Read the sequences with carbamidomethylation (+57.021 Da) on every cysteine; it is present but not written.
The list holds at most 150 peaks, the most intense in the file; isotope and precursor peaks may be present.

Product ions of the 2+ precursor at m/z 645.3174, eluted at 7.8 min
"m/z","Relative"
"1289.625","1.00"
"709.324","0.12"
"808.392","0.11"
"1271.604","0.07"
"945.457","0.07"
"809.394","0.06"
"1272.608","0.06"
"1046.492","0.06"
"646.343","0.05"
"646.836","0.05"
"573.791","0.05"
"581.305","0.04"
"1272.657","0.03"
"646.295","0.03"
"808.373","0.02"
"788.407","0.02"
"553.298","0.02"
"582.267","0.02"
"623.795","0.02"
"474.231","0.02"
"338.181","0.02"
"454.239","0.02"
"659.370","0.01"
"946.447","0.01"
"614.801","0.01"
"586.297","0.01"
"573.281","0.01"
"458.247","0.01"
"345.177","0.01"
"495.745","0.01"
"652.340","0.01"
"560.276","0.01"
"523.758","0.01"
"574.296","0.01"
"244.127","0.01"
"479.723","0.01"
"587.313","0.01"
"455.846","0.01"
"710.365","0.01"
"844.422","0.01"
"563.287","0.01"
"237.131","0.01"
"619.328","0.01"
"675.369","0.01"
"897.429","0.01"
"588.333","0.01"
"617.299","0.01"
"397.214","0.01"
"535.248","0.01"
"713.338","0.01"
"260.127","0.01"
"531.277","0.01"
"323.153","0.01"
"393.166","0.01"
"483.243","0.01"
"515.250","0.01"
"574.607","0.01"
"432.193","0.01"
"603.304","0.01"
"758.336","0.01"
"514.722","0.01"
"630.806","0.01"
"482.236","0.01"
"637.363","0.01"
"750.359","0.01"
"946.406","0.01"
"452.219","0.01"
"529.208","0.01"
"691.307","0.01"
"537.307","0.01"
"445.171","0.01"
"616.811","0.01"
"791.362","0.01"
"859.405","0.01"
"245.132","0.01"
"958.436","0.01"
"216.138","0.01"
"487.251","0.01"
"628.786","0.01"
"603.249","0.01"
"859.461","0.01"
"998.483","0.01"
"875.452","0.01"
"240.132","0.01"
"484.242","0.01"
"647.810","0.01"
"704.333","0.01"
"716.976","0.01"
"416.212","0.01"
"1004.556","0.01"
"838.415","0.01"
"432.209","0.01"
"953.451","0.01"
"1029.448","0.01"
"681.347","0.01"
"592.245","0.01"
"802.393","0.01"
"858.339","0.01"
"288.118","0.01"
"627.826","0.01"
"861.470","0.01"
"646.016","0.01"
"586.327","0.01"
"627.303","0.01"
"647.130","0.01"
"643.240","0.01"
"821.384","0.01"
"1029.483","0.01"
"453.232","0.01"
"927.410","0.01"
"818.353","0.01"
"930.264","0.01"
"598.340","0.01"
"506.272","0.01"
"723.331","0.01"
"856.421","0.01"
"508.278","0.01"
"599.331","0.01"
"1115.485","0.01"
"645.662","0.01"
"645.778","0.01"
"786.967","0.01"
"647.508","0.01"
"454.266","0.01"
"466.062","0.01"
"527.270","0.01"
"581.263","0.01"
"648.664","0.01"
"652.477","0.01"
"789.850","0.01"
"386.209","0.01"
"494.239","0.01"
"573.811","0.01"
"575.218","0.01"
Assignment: GSVTHVQENYR
Posterior probability: 0.90
Modified residues: none
Formula: C54H84N18O19
Calculated monoisotopic mass: 1288.6160 Da
Precursor error: +3.3 ppm
Matched intensity: 61%
Backbone bonds with an ion: 9 of 10
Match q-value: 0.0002
Specificity: one end was not made by the enzyme
Stretches of unproven order: Y10-R11
Peak identities: y2 at 338.18 | y3 at 452.22 | y4 at 581.26 | y5 at 709.32 | y6 at 808.39 | y7 at 945.46 | y8 at 1046.49 | y8 2+ at 523.76 | y9 2+ at 573.28 | y10 2+ at 616.81 | b3 at 244.13 | b4 at 345.18 | b5 at 482.24 | b6 at 581.31 | b8 at 838.42 | y5-H2O at 691.31 | y6-NH3 at 791.36 | y8-NH3 at 1029.48 | b6-H2O at 563.29 | b8-NH3 at 821.38 | a5 at 454.24 | precursor at 1289.63 | y6 13C at 809.39

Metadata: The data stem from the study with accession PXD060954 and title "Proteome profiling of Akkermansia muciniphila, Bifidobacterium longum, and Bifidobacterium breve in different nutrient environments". Sample organism: Akkermansia muciniphila ATCC BAA-835. Sample conditions: strain: ATCC BAA-835; treatment: monoculture; medium: BHI base medium; material: cell pellet; time: 24 h. The digest was prepared with trypsin. The spectra were recorded on timsTOF Pro.